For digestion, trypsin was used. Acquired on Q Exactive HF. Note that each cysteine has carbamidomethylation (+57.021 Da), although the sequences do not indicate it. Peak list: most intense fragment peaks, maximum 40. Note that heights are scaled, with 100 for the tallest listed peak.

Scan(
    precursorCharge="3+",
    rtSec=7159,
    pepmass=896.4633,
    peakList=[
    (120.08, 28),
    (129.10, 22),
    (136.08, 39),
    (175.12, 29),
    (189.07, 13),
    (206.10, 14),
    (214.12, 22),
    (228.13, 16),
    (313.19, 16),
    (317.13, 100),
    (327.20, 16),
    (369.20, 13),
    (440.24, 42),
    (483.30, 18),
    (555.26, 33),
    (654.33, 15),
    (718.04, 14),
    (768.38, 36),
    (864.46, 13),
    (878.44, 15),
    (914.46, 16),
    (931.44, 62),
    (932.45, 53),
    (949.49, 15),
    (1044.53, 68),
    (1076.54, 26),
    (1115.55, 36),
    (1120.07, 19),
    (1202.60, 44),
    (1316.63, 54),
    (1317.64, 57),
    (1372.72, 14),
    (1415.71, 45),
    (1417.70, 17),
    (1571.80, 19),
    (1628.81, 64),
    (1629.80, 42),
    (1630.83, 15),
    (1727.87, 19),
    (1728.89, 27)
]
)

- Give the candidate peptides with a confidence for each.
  {"MGQLGFGVAVVGGVVNSALYNVDAGHR": 0.99}

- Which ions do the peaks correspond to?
  * 120.08 = immonium F
* 136.08 = immonium Y
* 175.12 = y1
* 189.07 = b2
* 214.12 = internal-VN
* 228.13 = internal-GVA
* 313.19 = internal-VVN
* 317.13 = b3
* 327.20 = internal-GVAV
* 369.20 = y3
* 440.24 = y4
* 555.26 = y5
* 654.33 = y6
* 768.38 = y7
* 864.46 = y17²⁺
* 931.44 = y8
* 949.49 = y19²⁺
* 1044.53 = y9
* 1115.55 = y10
* 1202.60 = y11
* 1316.63 = y12
* 1317.64 = y12+i
* 1415.71 = y13
* 1571.80 = y15
* 1628.81 = y16
* 1727.87 = y17
* 1728.89 = y17+i

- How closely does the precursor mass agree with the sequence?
  Against the calculated m/z of 896.4623, the error is +1.2 ppm.